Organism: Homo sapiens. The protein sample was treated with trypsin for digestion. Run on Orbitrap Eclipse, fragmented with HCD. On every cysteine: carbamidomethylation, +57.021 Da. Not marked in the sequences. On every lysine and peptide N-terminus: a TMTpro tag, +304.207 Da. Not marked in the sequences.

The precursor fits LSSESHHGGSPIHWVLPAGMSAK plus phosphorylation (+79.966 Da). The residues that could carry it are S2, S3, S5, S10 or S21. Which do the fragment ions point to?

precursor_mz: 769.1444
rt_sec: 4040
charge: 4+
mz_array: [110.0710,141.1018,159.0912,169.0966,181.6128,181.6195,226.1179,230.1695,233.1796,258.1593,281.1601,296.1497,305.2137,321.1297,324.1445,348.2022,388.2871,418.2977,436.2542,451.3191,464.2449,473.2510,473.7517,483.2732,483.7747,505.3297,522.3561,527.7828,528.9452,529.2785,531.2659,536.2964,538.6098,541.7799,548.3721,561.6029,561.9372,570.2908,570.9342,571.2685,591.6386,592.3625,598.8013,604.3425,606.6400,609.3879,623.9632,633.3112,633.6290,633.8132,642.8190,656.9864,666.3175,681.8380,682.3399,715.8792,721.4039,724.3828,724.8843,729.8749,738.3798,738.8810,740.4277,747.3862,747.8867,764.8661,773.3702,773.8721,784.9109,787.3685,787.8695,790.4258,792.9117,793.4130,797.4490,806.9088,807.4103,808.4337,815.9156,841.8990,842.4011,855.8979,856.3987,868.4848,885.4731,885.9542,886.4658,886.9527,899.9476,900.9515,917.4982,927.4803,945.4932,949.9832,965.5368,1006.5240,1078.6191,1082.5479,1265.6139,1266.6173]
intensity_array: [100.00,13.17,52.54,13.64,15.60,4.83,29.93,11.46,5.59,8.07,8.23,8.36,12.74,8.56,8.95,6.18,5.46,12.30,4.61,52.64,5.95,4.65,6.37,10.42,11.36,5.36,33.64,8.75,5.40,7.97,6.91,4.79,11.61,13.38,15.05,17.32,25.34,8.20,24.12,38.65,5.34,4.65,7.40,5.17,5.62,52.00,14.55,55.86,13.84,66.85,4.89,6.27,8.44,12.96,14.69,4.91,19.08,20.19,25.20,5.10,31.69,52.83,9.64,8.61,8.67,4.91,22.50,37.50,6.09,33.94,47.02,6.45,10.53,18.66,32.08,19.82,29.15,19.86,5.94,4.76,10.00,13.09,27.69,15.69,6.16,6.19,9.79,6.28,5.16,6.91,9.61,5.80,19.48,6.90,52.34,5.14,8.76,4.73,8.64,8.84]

The modification is placed on S10, which gives LSSESHHGGS(+79.97)PIHWVLPAGMSAK. Supporting ion data: b7++ at 541.7799, b5+ at 808.4337 and b6+ at 945.4932. Fit: S10, not S5. b4+ at 721.4039, b5+ at 808.4337 and b6+ at 945.4932 can be matched with the modification on S10, but not with it on S3. Localization to S10 is in line with b4+ at 721.4039, b5+ at 808.4337 and b6+ at 945.4932; localization to S2 is not.

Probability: 99%
Ions assigned: 110.0710 (Imm-H), 141.1018 (internal PA-CO), 159.0912 (Imm-W), 169.0966 (internal PA), 226.1179 (internal PAG), 296.1497 (internal HW-CO), 305.2137 (tag ion), 324.1445 (internal HW), 348.2022 (internal PIH), 418.2977 (b1+), 451.3191 (y1+), 464.2449 (b6-H2O++), 473.2510 (b6++), 483.2732 (y7++), 483.7747 (y7++ M+1), 505.3297 (b2+), 522.3561 (y2+), 536.2964 (internal IHWV), 541.7799 (b7++), 570.2908 (b8++), 570.9342 (b13+++), 571.2685 (b13+++ M+1), 592.3625 (b3+), 598.8013 (b9++), 609.3879 (y3+), 633.3112 (b10-H3PO4++), 633.8132 (b10-H3PO4++ M+1), 681.8380 (b11-H3PO4++), 682.3399 (b11-H3PO4++ M+1), 721.4039 (b4+), 738.3798 (b12-H3PO4++), 738.8810 (b12-H3PO4++ M+1), 740.4277 (y4+), 787.3685 (b12++), 787.8695 (b12++ M+1), 790.4258 (b5-H2O+), 797.4490 (y5+), 806.9088 (b13-H3PO4++), 807.4103 (b13-H3PO4++ M+1), 808.4337 (b5+), 855.8979 (b13++), 868.4848 (y6+), 899.9476 (b14-H3PO4++), 917.4982 (a6+), 927.4803 (b6-H2O+), 945.4932 (b6+), 965.5368 (y7+), 1078.6191 (y8+), 1082.5479 (b7+), 1265.6139 (b10-H3PO4+), 1266.6173 (b10-H3PO4+ M+1)